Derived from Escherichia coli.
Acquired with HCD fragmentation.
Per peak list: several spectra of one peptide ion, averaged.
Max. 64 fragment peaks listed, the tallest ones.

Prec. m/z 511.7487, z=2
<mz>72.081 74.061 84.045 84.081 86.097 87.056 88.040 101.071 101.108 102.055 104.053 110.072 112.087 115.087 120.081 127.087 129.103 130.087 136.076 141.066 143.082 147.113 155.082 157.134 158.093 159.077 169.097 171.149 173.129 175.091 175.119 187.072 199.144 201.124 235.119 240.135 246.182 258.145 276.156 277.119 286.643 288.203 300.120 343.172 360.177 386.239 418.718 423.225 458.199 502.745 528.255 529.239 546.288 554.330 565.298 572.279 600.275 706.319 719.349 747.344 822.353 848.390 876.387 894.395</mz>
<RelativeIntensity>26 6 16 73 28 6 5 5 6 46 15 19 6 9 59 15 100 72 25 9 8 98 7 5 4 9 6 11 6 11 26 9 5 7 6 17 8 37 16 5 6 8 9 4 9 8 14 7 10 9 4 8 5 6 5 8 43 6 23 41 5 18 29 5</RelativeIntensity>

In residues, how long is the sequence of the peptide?
Residues: 9.

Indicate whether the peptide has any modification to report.
No, there is none to report.

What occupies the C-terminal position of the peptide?
That is lysine (K).

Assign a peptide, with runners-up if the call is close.
ADRDAAFEK
P(correct): 99%

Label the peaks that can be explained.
{"84.045": "imm. E-18", "84.081": "imm. K-17", "88.040": "imm. D", "101.108": "imm. K", "102.055": "imm. E", "112.087": "imm. R-17", "115.087": "internal AA-28", "120.081": "imm. F", "129.103": "y1-18", "130.087": "y1-17", "143.082": "internal AA", "147.113": "y1", "159.077": "a2", "187.072": "b2", "258.145": "y2-18", "276.156": "y2", "277.119": "internal FE", "343.172": "b3", "418.718": "y7^2+", "423.225": "y3", "458.199": "b4", "502.745": "parent-18^2+", "529.239": "b5", "565.298": "y5", "572.279": "a6", "600.275": "b6", "719.349": "a7", "747.344": "b7", "848.390": "a8", "876.387": "b8"}

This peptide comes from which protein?
Outer membrane protein TolC (tolC, P02930), residues 44 to 52.

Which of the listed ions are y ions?
y1, y2, y3, y5 and y7.

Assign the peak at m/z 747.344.
The ion b7 gives the peak at m/z 747.344; it corresponds to the first 7 residues (ADRDAAF), charge 1+.